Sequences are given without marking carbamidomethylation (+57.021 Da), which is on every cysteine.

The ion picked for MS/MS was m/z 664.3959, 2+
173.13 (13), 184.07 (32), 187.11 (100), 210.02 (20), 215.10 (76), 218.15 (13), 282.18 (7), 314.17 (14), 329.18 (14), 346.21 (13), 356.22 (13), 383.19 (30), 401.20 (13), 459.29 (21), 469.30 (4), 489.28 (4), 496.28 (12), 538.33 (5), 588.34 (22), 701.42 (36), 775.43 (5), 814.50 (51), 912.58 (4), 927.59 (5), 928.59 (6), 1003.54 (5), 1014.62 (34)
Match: DVVSILLELQAK (very high)
Theoretical neutral mass: 1326.7759 Da; Bonds covered: 9 of 11; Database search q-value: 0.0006; Measured neutral mass: 1326.777 Da; Residues whose order the peaks leave open: D1-V2, A11-K12
Interpreted peaks:
173.13 13 ?
184.07 32 ?
187.11 100 a(2)
210.02 20 ?
215.10 76 b(2)
218.15 13 y(2)
282.18 7 ?
314.17 14 b(3)
329.18 14 y(3)-NH3
346.21 13 y(3)
356.22 13 int LLE
383.19 30 b(4)-H2O
401.20 13 b(4)
459.29 21 y(4)
469.30 4 int ILLE
489.28 4 ?
496.28 12 b(5)-H2O
538.33 5 ?
588.34 22 y(5)
701.42 36 y(6)
775.43 5 ?
814.50 51 y(7)
912.58 4 ?
927.59 5 y(8)
928.59 6 y(8) M+1
1003.54 5 ?
1014.62 34 y(9)

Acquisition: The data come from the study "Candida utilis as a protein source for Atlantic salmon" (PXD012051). Species of origin: Salmo salar. Conditions of this sample: material: blood plasma. The protein sample was treated with trypsin for digestion. Mass spectrometer: Q Exactive.